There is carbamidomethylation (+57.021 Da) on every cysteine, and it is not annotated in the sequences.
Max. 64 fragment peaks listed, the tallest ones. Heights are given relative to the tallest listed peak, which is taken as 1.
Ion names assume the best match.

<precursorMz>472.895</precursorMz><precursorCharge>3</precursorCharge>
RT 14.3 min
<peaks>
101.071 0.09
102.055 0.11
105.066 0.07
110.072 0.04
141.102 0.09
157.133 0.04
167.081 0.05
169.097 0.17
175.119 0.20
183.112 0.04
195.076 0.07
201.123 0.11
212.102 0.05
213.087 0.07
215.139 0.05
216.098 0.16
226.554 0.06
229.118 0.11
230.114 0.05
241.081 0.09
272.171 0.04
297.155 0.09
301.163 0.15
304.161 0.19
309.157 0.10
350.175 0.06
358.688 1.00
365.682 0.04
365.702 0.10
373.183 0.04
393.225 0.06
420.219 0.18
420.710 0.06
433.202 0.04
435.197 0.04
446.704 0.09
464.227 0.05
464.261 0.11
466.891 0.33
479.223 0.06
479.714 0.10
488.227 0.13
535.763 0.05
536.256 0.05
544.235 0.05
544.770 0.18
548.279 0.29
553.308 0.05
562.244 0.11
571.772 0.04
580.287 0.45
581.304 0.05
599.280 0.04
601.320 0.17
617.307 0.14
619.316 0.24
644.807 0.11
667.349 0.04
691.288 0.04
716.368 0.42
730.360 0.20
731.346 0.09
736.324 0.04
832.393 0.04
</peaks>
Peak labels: 580.287: y9(2+), 466.891: parent-H2O(3+), 175.119: y1, 304.161: y2, 544.770: y8(2+), 488.227: y7(2+), 644.807: y10(2+), 102.055: imm(E), 562.244: y4, 479.714: y7-NH3(2+), 101.071: a1, 241.081: b2-NH3, 479.223: y7-H2O(2+), 230.114: a2, 536.256: y8-NH3(2+), 535.763: y8-H2O(2+), 581.304: b5-NH3, 544.235: y4-H2O, 571.772: y9-NH3(2+), 433.202: y3, 691.288: y5
Sequence: QEALRQEEEER
Posterior probability: 99%
Runners-up: none in contention
Mods: none | Calculated mass: 1415.6641 Da | Explained intensity: 33% | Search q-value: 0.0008

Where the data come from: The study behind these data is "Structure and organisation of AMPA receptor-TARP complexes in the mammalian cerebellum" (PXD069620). Organism: Sus scrofa domesticus. Native AMPA receptor complexes were purified from pig cerebellar synaptosomes with a GluA4-selective nanobody and analysed by label-free semi-quantitative proteomics to define core subunit and auxiliary subunit (TARP) composition. Triplicate purifications compared digitonin solubilisation, solubilisation with LMNG, and digitonin solubilisation after immunodepletion of GluA2. Sample conditions: material: cerebellar synaptosome AMPA receptor complexes; treatment: GluA4 nanobody (Nb74) pull-down. Digested with trypsin. Spectra were recorded on Q Exactive Plus using HCD fragmentation.